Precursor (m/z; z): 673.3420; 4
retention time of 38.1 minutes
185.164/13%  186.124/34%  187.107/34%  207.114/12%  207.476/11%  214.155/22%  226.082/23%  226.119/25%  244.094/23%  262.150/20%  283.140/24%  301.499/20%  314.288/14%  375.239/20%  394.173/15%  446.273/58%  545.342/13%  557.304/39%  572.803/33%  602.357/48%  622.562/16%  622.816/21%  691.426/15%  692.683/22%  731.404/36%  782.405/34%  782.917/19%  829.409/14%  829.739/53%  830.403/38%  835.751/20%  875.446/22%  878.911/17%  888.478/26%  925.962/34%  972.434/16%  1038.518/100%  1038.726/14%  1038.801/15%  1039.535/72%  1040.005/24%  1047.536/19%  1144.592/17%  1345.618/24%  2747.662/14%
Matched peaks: y2 (262.150), y3 (375.239), y4 (446.273), y5 (545.342), y6 (602.357), y7 (731.404), y14(2+) (782.405), y16(2+) (875.446), y17(2+) (925.962), y19(2+) (1038.518), y19(3+) (692.683), b2 (187.107), y8-NH3 (829.409)
Top hit: SVQDGKPQTGEVRYGLEDEGVALSR 90%
Modified residues: none
Formula: C113H184N34O42
Monoisotopic mass: 2689.3307 Da
Precursor error: +3.0 ppm
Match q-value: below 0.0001
Precursor neutral mass: 2689.339 Da

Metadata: Sample source (organism): Streptomyces peucetius subsp. caesius. Enzyme: trypsin. The peptide ions were fragmented by HCD; the mass spectrometer was Q Exactive HF.